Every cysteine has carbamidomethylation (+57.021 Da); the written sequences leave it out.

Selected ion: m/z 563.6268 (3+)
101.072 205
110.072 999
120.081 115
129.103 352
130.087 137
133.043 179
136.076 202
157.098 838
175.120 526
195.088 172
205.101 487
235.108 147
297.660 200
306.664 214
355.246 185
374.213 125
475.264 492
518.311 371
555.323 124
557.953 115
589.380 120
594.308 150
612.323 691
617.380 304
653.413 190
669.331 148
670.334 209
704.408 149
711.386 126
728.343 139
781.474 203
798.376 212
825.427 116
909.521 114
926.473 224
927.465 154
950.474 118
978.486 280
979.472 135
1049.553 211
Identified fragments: 101.072 Imm-Q | 110.072 Imm-H | 120.081 b2-NH3(2+) | 133.043 Imm-C(cam) | 136.076 Imm-Y | 175.120 y1 | 297.660 y5-H2O(2+) | 306.664 y5(2+) | 355.246 b3 | 374.213 y3 | 475.264 y4 | 518.311 b4 | 557.953 parent-NH3(3+) | 589.380 a5 | 594.308 y5-H2O | 612.323 y5 | 617.380 b5 | 704.408 b6 | 711.386 y6 | 825.427 y7 | 978.486 b8
Interpretation: RVVYVSCNVHTQAR (0.99)
Mods: only the fixed ones
Molecular formula: C71H117N25O21S
Theoretical neutral mass: 1687.8577 Da
Mass error: +0.5 ppm
Bond coverage: 10 of 13
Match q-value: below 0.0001
Organism: Neurospora crassa
Order not shown by the fragments: R1-V3, Q12-A13

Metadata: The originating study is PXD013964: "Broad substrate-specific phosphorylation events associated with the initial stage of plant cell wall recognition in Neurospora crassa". The sample is from Neurospora crassa. Sample conditions: strain: FGSC 2489; genotype: wild type; medium: Vogel's salts, pre-grown on 2% sucrose; treatment: D-xylose; dose: 2 mM; time: 2 minute. Protease for the digest: trypsin. Tandem mass spectra were obtained on Q Exactive.